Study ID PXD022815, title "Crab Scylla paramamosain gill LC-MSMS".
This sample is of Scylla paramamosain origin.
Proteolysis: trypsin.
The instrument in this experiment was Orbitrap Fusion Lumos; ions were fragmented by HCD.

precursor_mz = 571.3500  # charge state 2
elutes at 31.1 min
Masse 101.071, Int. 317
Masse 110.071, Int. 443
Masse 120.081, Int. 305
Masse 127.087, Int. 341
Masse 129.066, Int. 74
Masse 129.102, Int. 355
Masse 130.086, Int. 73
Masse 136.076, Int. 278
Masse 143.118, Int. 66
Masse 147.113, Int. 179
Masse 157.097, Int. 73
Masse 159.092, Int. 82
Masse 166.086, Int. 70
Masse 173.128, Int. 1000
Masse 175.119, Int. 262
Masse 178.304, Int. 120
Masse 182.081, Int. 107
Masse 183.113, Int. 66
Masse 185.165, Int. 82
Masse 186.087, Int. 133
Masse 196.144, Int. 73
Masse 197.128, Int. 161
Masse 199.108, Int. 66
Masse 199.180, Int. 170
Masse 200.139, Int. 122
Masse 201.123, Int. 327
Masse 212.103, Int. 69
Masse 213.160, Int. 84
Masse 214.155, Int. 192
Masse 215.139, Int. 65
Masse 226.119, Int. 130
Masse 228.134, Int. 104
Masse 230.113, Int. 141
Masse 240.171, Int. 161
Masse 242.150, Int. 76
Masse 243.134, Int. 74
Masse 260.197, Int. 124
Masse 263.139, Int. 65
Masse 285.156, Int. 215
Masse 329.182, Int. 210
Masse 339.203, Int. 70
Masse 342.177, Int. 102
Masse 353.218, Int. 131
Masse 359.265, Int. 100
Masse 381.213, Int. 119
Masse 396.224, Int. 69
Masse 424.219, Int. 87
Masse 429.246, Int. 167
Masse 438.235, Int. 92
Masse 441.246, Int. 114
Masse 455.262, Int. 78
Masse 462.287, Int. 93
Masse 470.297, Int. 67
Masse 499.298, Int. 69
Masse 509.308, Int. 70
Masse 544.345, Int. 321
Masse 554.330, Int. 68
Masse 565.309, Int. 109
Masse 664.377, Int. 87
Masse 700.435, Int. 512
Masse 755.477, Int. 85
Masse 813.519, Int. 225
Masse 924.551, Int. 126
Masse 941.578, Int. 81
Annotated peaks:
mz,ion
101.071,imm. Q
129.102,y1-H2O
130.086,y1-NH3
147.113,y1
173.128,a2
183.113,b2-H2O
201.123,b2
260.197,y2
285.156,int(VGQ)
329.182,b3
342.177,int(GVGQ)
359.265,y3
470.297,y4-NH3
544.345,y5
700.435,y7
813.519,y8
924.551,y9-NH3
941.578,y9
Leading candidate: TVQIGVGQVIK
Probability correct: 0.99
Formula: C51H92N14O15 | Explained intensity: 44% | Cleavages seen: 7 of 10 | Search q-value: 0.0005 | Precursor neutral mass: 1140.685 Da | Termini: one end was not made by the enzyme | Residues whose order the peaks leave open: T1-V2, G5-V6, G7-Q8